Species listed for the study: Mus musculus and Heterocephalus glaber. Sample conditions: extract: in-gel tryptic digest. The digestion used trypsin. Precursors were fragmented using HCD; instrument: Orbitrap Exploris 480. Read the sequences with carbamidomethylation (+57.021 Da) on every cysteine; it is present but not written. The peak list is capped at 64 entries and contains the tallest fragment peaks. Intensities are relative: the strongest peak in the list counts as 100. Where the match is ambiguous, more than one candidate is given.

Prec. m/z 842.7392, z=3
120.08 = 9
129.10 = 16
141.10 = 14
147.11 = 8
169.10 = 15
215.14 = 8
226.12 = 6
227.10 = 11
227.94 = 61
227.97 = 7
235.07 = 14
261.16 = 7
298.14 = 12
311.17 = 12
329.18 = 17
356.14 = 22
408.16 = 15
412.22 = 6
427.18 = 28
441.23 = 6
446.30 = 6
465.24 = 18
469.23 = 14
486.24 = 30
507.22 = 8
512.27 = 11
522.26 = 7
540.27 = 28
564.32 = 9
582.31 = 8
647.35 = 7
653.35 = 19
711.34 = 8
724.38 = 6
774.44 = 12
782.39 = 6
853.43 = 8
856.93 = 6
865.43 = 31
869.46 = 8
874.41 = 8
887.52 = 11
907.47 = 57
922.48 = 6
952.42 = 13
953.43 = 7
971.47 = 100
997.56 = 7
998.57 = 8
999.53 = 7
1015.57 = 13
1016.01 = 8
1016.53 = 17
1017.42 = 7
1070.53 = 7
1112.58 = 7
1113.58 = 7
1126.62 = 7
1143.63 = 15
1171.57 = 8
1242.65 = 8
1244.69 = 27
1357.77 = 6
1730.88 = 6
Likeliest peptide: M(ox)SNFSTIPDEYLDKGFSFQRK (confidence 90%)
Mods: oxidation on M1
Mass error: +2.4 ppm
Explained intensity: 14%
Backbone bonds with an ion: 7 of 20
Residues the ladder does not order: M1-S2, N3-F4, S5-I7, P8-L12, G15-R20
Peaks accounted for:
immonium F: 120.08
y1-H2O: 129.10
y1: 147.11
b2: 235.07
y14++: 865.43
y7: 869.46
y8: 997.56
y8 isotope: 998.57
y17++: 1016.01
y9: 1112.58
y9 isotope: 1113.58
Likely co-fragmented peptide: APEEILAEKNFNTVPYM(ox)VGFNK, charge 3, m/z 843.09; its peaks: b2 169.10, y2 261.16, b3 298.14, b4 427.18, b5 540.27, b6 653.35, b7 724.38, b8 853.43, y7 874.41, y8 971.47, y9 1070.53